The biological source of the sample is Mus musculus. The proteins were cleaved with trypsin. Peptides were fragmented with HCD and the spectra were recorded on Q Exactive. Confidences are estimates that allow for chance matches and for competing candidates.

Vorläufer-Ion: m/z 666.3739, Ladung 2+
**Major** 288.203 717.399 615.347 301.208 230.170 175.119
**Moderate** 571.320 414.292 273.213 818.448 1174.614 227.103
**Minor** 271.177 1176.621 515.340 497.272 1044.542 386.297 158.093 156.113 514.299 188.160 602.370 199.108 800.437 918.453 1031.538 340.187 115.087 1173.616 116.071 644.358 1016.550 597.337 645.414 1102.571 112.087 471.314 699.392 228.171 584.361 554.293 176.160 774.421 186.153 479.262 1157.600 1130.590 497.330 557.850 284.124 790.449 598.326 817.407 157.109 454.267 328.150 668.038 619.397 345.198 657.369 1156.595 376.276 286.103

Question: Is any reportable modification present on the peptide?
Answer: Yes, specifically a TMT 6/10/11-plex tag on the N-terminus.

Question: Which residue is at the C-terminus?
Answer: Arginine (R)

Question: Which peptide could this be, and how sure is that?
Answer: (tmt)-AITSDTPELR (0.99)

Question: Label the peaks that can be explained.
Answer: 175.12 y1 | 288.20 y2 | 514.30 y4 | 615.35 y5 | 817.41 y7 | 918.45 y8 | 1031.54 y9 | 301.21 b1 | 414.29 b2 | 515.34 b3 | 602.37 b4 | 717.40 b5 | 818.45 b6 | 1044.54 b8 | 157.11 y1-H2O | 158.09 y1-NH3 | 271.18 y2-NH3 | 497.27 y4-NH3 | 597.34 y5-H2O | 598.33 y5-NH3 | 497.33 b3-H2O | 584.36 b4-H2O | 699.39 b5-H2O | 800.44 b6-H2O | 273.21 a1 | 386.30 a2 | 790.45 a6 | 1016.55 a8 | 657.37 precursor-H2O++ | 199.11 internal TP | 227.10 internal PE | 328.15 internal TPE | 340.19 internal PEL | 112.09 imm. R-NH3 | 230.17 tag ion